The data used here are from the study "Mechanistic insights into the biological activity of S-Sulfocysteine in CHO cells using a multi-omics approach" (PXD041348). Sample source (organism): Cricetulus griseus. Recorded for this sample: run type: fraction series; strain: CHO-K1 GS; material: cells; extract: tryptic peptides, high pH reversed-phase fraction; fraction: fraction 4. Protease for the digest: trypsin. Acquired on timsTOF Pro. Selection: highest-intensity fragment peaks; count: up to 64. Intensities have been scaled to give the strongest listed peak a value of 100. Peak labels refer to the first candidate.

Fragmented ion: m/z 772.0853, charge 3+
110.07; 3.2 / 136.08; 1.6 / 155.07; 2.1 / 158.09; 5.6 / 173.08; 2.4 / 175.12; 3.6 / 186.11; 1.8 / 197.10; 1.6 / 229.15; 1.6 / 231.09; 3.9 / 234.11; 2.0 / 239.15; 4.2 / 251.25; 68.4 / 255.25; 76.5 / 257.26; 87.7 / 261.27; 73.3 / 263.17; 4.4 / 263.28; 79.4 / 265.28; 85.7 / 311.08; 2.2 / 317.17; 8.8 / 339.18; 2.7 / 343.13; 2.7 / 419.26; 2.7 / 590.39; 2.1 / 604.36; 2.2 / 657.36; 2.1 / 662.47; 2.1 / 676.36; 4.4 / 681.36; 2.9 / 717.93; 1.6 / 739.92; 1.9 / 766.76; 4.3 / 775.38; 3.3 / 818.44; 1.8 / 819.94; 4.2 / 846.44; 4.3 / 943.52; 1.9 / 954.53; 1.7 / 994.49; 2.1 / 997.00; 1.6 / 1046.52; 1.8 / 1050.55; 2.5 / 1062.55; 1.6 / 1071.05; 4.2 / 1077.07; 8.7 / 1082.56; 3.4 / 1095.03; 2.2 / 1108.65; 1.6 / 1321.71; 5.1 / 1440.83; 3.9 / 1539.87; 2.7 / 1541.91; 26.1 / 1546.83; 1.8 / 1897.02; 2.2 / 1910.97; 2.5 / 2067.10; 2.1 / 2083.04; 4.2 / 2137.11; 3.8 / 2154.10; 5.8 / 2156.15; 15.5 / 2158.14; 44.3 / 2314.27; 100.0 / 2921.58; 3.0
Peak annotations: 175.12 is y1; 775.38 is y6; 819.94 is y11 2+; 419.26 is b1; 676.36 is b4; 1108.65 is b5; 604.36 is b6 2+; 1539.87 is b9; 158.09 is y1-NH3
Shortlist:
  (tmtpro)-NAADK(tmtpro)VNFATWNQAR (toss-up, 60%)
  another sequence or form (toss-up, 40%)
Neutral mass: 2313.234 Da